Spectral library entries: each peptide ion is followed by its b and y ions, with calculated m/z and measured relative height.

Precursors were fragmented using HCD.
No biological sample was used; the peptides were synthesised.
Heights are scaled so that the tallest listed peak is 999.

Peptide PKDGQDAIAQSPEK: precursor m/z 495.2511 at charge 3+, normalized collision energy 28
147.113 20 y1
226.155 30 b2
294.653 10 y5++
321.148 90 b6++
330.172 40 y6++
341.182 10 b3
356.667 200 b7++
373.208 140 y3
386.714 60 y7++
413.209 60 b8++
448.727 10 b9++
460.240 190 y4
526.262 60 b5
572.286 20 y11++
588.299 220 y5
641.289 60 b6
659.336 999 y6
693.847 20 y13++
712.326 470 b7
772.420 340 y7
825.410 90 b8
843.457 40 y8
896.447 20 b9
958.484 20 y9

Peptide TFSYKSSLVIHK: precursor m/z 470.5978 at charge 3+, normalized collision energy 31
147.113 140 y1
248.666 30 y4++
249.123 270 b2
284.172 420 y2
305.208 20 y5++
336.155 30 b3
392.240 20 y7++
397.256 230 y3
456.287 300 y8++
496.324 200 y4
537.819 110 y9++
563.811 20 b10++
581.335 999 y10++
609.408 70 y5
654.869 240 y11++
696.440 140 y6
783.472 480 y7
801.378 30 b7
911.567 160 y8
914.462 20 b8

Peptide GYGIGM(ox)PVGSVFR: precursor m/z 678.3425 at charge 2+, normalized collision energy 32
175.119 50 y1
221.092 70 b2
278.114 280 b3
322.187 40 y2
381.219 90 y7++
391.198 30 b4
421.256 20 y3
454.737 30 y8++
508.288 40 y4
565.309 170 y5
595.254 30 b6
664.378 50 y6
761.430 999 y7
908.466 80 y8
965.487 350 y9
1078.571 10 y10
1135.593 50 y11

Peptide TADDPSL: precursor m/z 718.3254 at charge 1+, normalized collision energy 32
132.102 20 y1
173.092 170 b2
219.134 130 y2
288.119 90 b3
316.187 999 y3
403.146 190 b4
431.214 90 y4
500.199 60 b5
587.231 50 b6

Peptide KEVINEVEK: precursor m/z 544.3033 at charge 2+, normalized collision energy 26
147.113 324 y1
258.145 270 b2
276.155 256 y2
357.213 175 b3
375.224 162 y3
470.297 108 b4
504.266 67 y4
584.340 27 b5
618.309 297 y5
713.383 135 b6
731.393 391 y6
812.451 148 b7
830.462 877 y7
941.494 270 b8
959.504 999 y8

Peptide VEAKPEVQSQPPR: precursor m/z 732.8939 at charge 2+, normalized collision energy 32
175.119 10 y1
229.118 200 b2
300.155 90 b3
369.224 80 y3
428.250 20 b4
497.283 10 y4
519.272 120 y9++
525.303 10 b5
583.320 100 y10++
584.315 30 y5
618.838 80 y11++
683.360 20 y12++
712.374 60 y6
811.442 60 y7
940.485 40 y8
1037.537 999 y9
1165.632 20 y10
1236.670 40 y11